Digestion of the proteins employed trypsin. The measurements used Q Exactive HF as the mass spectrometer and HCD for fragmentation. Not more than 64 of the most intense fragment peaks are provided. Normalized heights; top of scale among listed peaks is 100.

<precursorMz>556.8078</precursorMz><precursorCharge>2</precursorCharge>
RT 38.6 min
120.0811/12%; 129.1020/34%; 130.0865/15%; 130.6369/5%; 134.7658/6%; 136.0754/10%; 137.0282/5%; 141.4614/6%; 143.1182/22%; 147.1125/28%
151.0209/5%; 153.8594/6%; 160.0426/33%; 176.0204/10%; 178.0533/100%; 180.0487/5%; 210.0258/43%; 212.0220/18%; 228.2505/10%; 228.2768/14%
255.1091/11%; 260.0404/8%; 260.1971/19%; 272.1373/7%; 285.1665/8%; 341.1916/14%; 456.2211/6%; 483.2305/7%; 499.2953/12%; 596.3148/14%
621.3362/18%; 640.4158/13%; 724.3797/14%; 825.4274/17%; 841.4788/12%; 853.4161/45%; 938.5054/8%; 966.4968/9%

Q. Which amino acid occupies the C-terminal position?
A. K = lysine.

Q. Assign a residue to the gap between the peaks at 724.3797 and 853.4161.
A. Measured gap 129.0364 versus residue mass 129.0426: a match to glutamate (E).

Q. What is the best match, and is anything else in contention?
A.
  DRPNIQELK [0.99]

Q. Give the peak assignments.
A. y1-H2O = 129.1020, y1-NH3 = 130.0865, y1 = 147.1125, b2-NH3 = 255.1091, y2 = 260.1971, b2 = 272.1373, a3 = 341.1916, b4 = 483.2305, y8²⁺ = 499.2953, b5 = 596.3148, b6 = 724.3797, a7 = 825.4274, y7 = 841.4788, b7 = 853.4161, a8 = 938.5054, b8 = 966.4968

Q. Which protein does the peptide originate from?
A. Enoyl-[acyl-carrier-protein] reductase, mitochondrial (LOC112458247, A0A6J1Q849, Temnothorax curvispinosus), residues 220 to 228 (not unique: other genes encoding it, 1).